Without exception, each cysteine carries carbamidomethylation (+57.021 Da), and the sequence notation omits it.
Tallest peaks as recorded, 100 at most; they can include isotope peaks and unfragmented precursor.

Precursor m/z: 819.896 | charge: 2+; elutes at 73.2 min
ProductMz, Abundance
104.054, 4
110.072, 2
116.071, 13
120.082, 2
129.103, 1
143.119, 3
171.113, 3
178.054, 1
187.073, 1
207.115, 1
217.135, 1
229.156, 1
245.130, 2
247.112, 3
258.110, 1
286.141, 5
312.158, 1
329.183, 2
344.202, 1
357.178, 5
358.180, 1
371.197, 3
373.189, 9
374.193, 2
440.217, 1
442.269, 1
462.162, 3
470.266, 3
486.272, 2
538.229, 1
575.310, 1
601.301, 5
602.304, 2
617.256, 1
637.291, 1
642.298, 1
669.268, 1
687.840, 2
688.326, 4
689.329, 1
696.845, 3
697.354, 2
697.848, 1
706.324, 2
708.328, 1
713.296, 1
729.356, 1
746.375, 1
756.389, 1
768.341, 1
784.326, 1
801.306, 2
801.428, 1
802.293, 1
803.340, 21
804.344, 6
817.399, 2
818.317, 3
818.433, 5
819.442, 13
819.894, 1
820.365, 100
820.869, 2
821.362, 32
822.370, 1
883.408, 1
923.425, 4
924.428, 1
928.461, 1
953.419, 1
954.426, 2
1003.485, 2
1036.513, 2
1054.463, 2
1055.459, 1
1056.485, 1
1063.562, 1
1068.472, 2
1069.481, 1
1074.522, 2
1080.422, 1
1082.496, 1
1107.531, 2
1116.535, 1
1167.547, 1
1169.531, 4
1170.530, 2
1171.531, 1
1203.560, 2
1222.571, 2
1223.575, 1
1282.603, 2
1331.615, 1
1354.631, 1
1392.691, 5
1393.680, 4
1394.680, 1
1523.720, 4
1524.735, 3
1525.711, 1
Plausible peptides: {"VADALTNAVAHVDDMP": "very strong, 99%"}
Chemical formula: C69H111N19O25S; Cleavages seen: 12 of 15; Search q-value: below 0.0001; Source protein: Hemoglobin subunit alpha (HBA1, P69905); Residues: 63-78; Taxon: Homo sapiens; Order taken from the database: V1-A2, V12-D14
Marked peaks:
* 104.054 = M immonium
* 110.072 = H immonium
* 116.071 = y1
* 143.119 = a2
* 171.113 = b2
* 187.073 = int(AD)
* 247.112 = y2
* 258.110 = int(ADA)
* 286.141 = b3
* 329.183 = a4
* 357.178 = b4
* 358.180 = b4 isotope
* 371.197 = int(ADAL)
* 442.269 = a5
* 470.266 = b5
* 687.840 = b14-H2O++
* 688.326 = b14-NH3++
* 696.845 = b14++
* 697.354 = b14++ isotope
* 713.296 = y6
* 756.389 = b8
* 784.326 = y7
* 819.894 = p++
* 883.408 = y8
* 954.426 = y9
* 1063.562 = b11
* 1068.472 = y10
* 1069.481 = y10 isotope
* 1169.531 = y11
* 1170.530 = y11 isotope
* 1171.531 = y11 2nd isotope
* 1282.603 = y12
* 1392.691 = b14
* 1523.720 = b15
* 1524.735 = b15 isotope

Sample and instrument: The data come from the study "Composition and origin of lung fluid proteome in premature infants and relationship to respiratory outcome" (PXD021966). Origin (species): Homo sapiens. The proteins underwent trypsin digestion. The instrument in this experiment was Q Exactive; ions were fragmented by HCD.